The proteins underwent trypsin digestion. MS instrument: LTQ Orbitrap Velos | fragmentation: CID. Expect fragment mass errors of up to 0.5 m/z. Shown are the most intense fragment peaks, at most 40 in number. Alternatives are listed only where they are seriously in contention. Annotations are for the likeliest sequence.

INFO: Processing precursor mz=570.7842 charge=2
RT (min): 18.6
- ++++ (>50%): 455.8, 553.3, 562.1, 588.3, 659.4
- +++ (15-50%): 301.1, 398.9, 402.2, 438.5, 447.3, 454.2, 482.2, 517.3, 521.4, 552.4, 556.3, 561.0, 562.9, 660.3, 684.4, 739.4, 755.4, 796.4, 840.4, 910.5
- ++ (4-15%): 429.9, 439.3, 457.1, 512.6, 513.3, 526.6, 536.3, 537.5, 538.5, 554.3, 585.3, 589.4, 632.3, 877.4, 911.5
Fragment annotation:
m/z 402.2: y3+ +NIR
m/z 517.3: y4+ +D
m/z 588.3: y5+ +A
m/z 659.4: y6+ +A
m/z 796.4: y7+ +H
m/z 398.9: y7++
m/z 910.5: y8+ +N
m/z 455.8: y8++
m/z 521.4: y9++ +M
m/z 482.2: b4+
m/z 553.3: b5+ +A
m/z 739.4: b7+ +AD
m/z 536.3: b5-NH3+
m/z 454.2: a4+
m/z 562.1: parent-H2O++
m/z 554.3: b5+ 13C
m/z 589.4: y5+ 13C
m/z 660.3: y6+ 13C
m/z 911.5: y8+ 13C
Rank 1: VMNHAADNIR (99%)
Mass error: +2.9 ppm
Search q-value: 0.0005
Neutral mass: 1139.554 Da